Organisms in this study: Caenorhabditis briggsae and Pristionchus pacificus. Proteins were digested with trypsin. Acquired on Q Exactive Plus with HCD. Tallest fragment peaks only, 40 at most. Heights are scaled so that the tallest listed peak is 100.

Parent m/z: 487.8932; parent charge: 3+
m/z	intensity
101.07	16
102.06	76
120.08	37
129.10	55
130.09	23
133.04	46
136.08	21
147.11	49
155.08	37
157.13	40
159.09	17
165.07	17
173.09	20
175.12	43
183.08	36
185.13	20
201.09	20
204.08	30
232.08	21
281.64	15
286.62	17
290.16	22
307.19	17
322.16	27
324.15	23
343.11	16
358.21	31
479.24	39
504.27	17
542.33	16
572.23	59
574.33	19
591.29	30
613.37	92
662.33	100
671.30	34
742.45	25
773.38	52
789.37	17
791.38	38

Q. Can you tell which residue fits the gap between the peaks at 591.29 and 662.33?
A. The interval measures 71.04 and matches alanine (A), residue mass 71.04.

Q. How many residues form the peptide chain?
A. Peptide length = 12 residues.

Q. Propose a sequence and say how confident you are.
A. WHTM(ox)VEANC(cam)AVK [very strong, 99%]

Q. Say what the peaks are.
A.
m/z 662.33: y6
m/z 102.06: E immonium
m/z 572.23: b4
m/z 129.10: y1-H2O
m/z 147.11: y1
m/z 133.04: C(cam) immonium
m/z 791.38: y7
m/z 671.30: b5
m/z 591.29: y5
m/z 324.15: b2
m/z 130.09: y1-NH3
m/z 286.62: b4^2
m/z 159.09: W immonium

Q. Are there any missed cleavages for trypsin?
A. None present.